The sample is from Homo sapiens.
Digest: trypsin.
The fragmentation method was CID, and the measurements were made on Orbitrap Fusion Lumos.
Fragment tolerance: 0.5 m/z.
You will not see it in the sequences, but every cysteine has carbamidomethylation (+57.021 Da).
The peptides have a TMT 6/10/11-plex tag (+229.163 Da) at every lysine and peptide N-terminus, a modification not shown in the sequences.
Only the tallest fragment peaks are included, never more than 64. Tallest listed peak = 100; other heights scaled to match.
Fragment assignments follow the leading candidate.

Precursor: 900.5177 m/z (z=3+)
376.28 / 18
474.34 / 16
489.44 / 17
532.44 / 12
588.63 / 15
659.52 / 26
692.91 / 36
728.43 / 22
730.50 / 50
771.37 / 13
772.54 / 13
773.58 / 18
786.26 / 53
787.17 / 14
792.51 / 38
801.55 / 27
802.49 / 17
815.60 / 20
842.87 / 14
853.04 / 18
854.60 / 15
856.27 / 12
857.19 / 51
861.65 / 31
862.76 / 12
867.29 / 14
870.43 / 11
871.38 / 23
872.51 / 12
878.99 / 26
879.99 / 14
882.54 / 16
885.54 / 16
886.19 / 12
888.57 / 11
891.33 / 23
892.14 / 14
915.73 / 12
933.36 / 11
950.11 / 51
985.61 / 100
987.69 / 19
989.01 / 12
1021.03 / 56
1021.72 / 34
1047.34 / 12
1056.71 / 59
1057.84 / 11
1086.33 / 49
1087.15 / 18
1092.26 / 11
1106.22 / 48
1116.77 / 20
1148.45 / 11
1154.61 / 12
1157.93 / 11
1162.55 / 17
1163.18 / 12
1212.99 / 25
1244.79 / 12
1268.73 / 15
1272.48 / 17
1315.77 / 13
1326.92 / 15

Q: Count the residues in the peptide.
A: 20 residues in total.

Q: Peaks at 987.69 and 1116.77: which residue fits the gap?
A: Taking the difference yields 129.08, in agreement with glutamate (E), residue mass 129.04.

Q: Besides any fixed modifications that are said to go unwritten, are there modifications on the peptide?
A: The answer is no.

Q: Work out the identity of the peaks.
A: y1 +K (376.28) | y2 +L (489.44) | y3 +V (588.63) | y4 +A (659.52) | y5 +A (730.50) | y6 +A (801.55) | y7 +W (987.69) | y8 +E (1116.77) | y10 +GA (1244.79) | y11 +A (1315.77) | b4 (915.73) | b9²⁺ (692.91) | b10²⁺ +A (728.43) | b12²⁺ +GA (792.51) | b13²⁺ +E (857.19) | b15²⁺ +WA (985.61) | b16²⁺ +A (1021.03) | b17²⁺ +A (1056.71) | b18²⁺ +V (1106.22)

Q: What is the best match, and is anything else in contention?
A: KSQLPAEGDAGAEWAAAVLK
Probability correct: 0.99
Alternative assignments: none